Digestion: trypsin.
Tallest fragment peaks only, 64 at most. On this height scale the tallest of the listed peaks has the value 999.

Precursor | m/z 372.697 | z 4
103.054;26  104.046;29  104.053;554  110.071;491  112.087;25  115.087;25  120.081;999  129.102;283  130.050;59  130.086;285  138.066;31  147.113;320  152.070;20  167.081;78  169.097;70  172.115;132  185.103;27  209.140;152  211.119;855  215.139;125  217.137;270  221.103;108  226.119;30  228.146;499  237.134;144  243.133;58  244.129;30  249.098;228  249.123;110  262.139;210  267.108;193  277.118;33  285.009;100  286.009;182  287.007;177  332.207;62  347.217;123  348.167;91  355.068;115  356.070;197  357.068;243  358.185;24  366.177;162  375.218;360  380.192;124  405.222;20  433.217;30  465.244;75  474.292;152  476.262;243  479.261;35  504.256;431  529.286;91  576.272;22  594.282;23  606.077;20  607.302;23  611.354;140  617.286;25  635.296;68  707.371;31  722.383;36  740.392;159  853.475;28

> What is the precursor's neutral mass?
Multiplying (m/z − 1.00728) by 4 gives a neutral mass of 1486.759 Da.

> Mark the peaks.
147.11 y1, 262.14 y2, 474.29 y4, 611.35 y5, 740.39 y6, 853.48 y7, 228.15 b2, 504.26 b4, 635.30 b5, 129.10 y1-18, 130.09 y1-17, 244.13 y2-18, 722.38 y6-18, 211.12 b2-17, 358.19 b3-17, 617.29 b5-18, 366.18 b6-17^2, 347.22 a3, 476.26 a4, 607.30 a5, 209.14 internal HV-28, 215.14 internal IE-28, 237.13 internal HV, 243.13 internal IE, 249.10 internal EH-18, 249.12 internal FE-28, 267.11 internal EH, 277.12 internal FE, 380.19 internal IEH, 433.22 internal RFE, 465.24 internal HVLD, 479.26 internal IEHV, 104.05 Imm-M, 110.07 Imm-H, 112.09 Imm-R-17, 120.08 Imm-F

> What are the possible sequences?
- ARFEMIEHVLDK (prob. 0.99)

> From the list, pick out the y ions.
y1, y2, y4, y5, y6 and y7.